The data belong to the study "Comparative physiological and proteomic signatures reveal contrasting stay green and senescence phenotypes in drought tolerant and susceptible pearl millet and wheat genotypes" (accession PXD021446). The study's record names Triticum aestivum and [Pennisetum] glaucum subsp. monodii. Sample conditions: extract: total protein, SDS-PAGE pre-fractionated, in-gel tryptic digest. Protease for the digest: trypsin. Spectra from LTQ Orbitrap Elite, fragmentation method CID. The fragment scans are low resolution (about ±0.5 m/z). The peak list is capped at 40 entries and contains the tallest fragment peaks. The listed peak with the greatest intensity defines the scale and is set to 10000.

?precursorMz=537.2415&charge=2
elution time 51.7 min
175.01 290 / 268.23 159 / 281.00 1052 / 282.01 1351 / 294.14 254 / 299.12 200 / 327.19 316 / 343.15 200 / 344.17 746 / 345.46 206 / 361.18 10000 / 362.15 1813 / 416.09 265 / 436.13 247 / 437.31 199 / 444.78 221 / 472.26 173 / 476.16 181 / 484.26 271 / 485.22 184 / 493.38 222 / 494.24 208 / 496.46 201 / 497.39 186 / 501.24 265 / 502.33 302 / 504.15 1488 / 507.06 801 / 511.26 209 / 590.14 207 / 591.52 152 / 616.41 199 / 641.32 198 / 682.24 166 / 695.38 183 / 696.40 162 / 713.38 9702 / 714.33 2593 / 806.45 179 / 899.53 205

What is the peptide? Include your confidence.
1. [-17.0265]-QRSENDWR - 99%

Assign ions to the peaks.
y1	175.01
a3	327.19
y2-H2O	343.15
y2-NH3	344.17
y2	361.18
y2 isotope	362.15
b4	484.26
y4	590.14
b6	713.38
b6 isotope	714.33
b7	899.53

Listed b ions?
b4, b6 and b7.

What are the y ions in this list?
y1, y2 and y4.

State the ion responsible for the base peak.
m/z 361.18 is identified as y2, representing the last 2 residues (WR), charge 1+.

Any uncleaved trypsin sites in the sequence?
Missed sites: 1, after R2.